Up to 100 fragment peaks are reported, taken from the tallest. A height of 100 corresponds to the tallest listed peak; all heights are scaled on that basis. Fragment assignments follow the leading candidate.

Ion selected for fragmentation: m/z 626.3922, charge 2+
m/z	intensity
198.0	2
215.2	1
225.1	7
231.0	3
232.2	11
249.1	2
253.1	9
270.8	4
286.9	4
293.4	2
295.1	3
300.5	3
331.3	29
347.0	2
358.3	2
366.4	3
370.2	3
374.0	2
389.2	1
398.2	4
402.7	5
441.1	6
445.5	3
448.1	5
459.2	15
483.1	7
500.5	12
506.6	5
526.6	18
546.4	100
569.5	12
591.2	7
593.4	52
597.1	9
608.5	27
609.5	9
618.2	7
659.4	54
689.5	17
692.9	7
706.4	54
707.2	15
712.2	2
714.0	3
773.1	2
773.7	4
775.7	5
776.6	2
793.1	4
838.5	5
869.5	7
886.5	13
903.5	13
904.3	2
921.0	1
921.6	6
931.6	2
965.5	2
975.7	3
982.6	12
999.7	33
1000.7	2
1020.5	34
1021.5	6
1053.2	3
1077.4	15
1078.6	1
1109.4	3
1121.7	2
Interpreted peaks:
232.2  y2 +GR
331.3  y3 +V
459.2  y4 +Q
546.4  y5 +S
659.4  y6 +I
886.5  y8 +NL
999.7  y9 +L
500.5  y9++
253.1  b2 +[+26.0157]-LL
366.4  b3 +L
593.4  b5 +NL
706.4  b6 +I
921.6  b8 +SQ
1020.5  b9 +V
869.5  y8-NH3
982.6  y9-NH3
689.5  b6-NH3
903.5  b8-H2O
225.1  a2
707.2  b6 isotope
1000.7  y9 isotope
1021.5  b9 isotope
First choice: [+26.0157]-LLLNLISQVGR, 0.90
Modifications: an acetaldehyde adduct on the N-terminus | Calculated monoisotopic mass: 1250.7711 Da | Mass error: -1.0 ppm | Share of listed intensity explained: 69% | Source protein: Transformation/transcription domain-associated protein (TRRAP, Q9Y4A5) | Taxon: Homo sapiens | Neutral mass: 1250.770 Da

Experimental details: The sample was prepared from Homo sapiens. Recorded for this sample: strain: MCF-7; material: cells; extract: immunoprecipitate, in-gel trypsin digest. Enzymatic digestion was performed using trypsin. Fragments were measured at unit resolution, so match them within 0.5 m/z.